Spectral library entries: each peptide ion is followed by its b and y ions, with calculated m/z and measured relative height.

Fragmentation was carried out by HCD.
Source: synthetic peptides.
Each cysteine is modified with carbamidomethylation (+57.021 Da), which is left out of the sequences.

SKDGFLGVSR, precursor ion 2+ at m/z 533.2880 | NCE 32
175.119,300 = y1;
216.134,220 = b2;
262.151,40 = y2;
331.161,90 = b3;
361.219,30 = y3;
418.241,180 = y4;
489.772,80 = y9++;
531.325,200 = y5;
535.251,30 = b5;
648.335,40 = b6;
678.393,90 = y6;
735.415,440 = y7;
850.442,1000 = y8

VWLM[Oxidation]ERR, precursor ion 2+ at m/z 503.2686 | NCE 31
175.119,900 = y1;
286.155,1000 = b2;
331.220,790 = y2;
360.695,80 = y5++;
399.239,180 = b3;
453.734,280 = y6++;
460.263,90 = y3;
546.274,40 = b4;
607.298,50 = y4;
675.317,80 = b5;
720.382,160 = y5;
831.418,120 = b6

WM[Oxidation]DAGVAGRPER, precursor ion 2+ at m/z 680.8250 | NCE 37
175.119,330 = y1;
334.122,30 = b2;
392.725,20 = y7++;
401.214,190 = y3;
421.236,50 = y8++;
449.149,20 = b3;
456.754,1000 = y9++;
514.268,160 = y10++;
614.337,40 = y5;
685.374,90 = y6;
841.464,70 = y8;
912.501,50 = y9;
1027.528,80 = y10

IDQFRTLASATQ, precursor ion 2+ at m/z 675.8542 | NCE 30
147.076,1000 = y1;
229.118,60 = b2;
248.124,820 = y2;
319.161,70 = y3;
357.177,50 = b3;
381.201,10 = b6++;
406.193,60 = y4;
473.261,20 = b8++;
477.230,40 = y5;
516.777,50 = b9++;
590.314,10 = y6;
602.820,60 = b11++;
660.346,70 = b5;
761.394,60 = b6;
847.463,70 = y8;
874.478,190 = b7;
945.515,400 = b8;
994.532,50 = y9;
1032.547,260 = b9;
1103.584,510 = b10;
1122.590,30 = y10;
1204.632,390 = b11;
1237.617,40 = y11

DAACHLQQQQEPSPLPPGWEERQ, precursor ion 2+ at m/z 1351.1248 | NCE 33
147.076,50 = y1;
187.071,90 = b2;
258.108,130 = b3;
303.178,210 = y2;
418.139,130 = b4;
432.220,310 = y3;
555.198,780 = b5;
561.263,140 = y4;
668.282,640 = b6;
747.342,80 = y5;
796.341,360 = b7;
804.363,130 = y6;
852.394,80 = b15++;
901.416,310 = y7;
924.399,160 = b8;
953.458,20 = y16++;
998.469,1000 = y8;
1052.458,100 = b9;
1111.553,30 = y9;
1180.516,60 = b10;
1208.606,110 = y10;
1309.559,70 = b11